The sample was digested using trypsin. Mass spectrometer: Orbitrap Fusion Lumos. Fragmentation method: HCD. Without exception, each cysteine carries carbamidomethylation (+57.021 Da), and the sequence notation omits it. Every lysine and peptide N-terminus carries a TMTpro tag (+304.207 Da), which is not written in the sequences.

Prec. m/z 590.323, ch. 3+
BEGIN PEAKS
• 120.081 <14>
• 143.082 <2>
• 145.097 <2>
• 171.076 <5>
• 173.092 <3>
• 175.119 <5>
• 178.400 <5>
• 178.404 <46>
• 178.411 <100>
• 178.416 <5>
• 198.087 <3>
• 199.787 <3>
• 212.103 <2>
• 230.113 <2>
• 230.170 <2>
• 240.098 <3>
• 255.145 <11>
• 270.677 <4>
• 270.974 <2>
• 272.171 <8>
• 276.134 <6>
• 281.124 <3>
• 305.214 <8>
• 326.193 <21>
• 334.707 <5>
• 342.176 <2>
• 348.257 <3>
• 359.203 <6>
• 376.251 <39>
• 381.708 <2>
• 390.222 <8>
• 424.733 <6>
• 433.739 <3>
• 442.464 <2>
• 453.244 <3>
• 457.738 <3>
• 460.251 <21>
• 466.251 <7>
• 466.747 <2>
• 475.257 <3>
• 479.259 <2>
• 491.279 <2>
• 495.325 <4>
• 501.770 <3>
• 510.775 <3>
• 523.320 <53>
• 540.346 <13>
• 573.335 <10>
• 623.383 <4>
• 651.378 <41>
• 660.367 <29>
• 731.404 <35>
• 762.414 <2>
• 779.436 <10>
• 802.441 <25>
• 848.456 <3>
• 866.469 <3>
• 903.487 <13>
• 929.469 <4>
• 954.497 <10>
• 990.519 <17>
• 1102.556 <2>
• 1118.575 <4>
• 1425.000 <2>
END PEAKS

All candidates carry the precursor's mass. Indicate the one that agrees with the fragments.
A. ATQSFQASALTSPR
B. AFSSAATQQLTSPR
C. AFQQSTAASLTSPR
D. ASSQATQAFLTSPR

Answer: C, AFQQSTAASLTSPR.

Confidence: secure, 99%
Peak annotations:
120.081 → immonium F
143.082 → int AA
145.097 → int TA-CO
173.092 → int TA
175.119 → y1
212.103 → int AAS-H2O
230.113 → int AAS
255.145 → y2-NH3
272.171 → y2
276.134 → int FQ
305.214 → cleaved tag
342.176 → y3-NH3
348.257 → a1
359.203 → y3
376.251 → b1
460.251 → y4
495.325 → a2
523.320 → b2
573.335 → y5
623.383 → a3
651.378 → b3
660.367 → y6
731.404 → y7
762.414 → b4-NH3
779.436 → b4
802.441 → y8
848.456 → b5-H2O
866.469 → b5
903.487 → y9
990.519 → y10
1118.575 → y11